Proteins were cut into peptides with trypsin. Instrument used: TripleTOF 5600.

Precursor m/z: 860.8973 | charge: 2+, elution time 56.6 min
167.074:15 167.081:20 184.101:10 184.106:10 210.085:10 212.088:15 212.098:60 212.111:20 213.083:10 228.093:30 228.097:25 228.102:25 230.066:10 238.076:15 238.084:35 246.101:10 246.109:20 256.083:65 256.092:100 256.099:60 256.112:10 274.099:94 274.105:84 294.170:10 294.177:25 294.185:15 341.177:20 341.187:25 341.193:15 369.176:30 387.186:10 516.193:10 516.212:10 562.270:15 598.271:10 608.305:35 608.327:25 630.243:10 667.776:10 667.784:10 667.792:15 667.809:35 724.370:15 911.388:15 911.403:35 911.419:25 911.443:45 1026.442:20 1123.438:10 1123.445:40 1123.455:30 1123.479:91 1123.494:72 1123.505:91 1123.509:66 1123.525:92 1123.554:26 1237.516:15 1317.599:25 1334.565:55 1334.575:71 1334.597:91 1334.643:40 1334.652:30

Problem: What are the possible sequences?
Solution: DGTLPNPDSTDNAEFK
Probability: 99%
Close rivals: none found

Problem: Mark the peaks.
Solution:
b3-18: 256.09
b3: 274.11
y10: 1123.49
y12: 1334.58
y5: 608.31
y8: 911.40
b4-18: 369.18
y2: 294.18
a3: 246.11
y9: 1026.44
y12^2: 667.79
y11: 1237.52
b4: 387.19
internal-PDSTD: 516.19
b6: 598.27

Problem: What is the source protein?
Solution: Adenosylhomocysteinase (CHLRE_03g204250v5, A8IXE0), residues 159 to 174.

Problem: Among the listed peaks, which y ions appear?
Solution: y2, y5, y8, y9, y10, y11 and y12.